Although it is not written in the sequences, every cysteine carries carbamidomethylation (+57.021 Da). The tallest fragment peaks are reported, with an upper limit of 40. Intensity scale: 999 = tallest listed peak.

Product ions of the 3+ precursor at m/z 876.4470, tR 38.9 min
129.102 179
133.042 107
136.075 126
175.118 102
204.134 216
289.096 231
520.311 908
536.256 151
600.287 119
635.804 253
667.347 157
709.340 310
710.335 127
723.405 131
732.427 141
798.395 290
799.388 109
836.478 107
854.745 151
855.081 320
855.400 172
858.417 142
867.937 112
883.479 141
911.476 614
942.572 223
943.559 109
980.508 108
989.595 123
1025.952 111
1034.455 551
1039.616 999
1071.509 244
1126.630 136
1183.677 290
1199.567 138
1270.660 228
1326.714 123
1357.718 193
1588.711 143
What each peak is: 129.102 is y1-H2O; 133.042 is Imm-C(cam); 204.134 is y2; 289.096 is CQ internal; 520.311 is y10²⁺; 536.256 is b10²⁺; 600.287 is b11²⁺; 635.804 is b12²⁺; 667.347 is b7; 732.427 is y7; 798.395 is b8; 883.479 is a9; 911.476 is b9; 942.572 is y9; 1039.616 is y10; 1071.509 is b10; 1183.677 is y12; 1199.567 is b11; 1357.718 is y14; 1588.711 is b16
Call: GAGPRVEMICQASSGSPPITNSLIGK [90%]
Modifications: only the fixed ones; Elemental formula: C110H187N33O37S2; Backbone bonds with an ion: 11 of 25; Precursor neutral mass: 2626.319 Da

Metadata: Recorded for this sample: run type: standard. Fragmentation method: HCD. Origin: chemical peptide synthesis.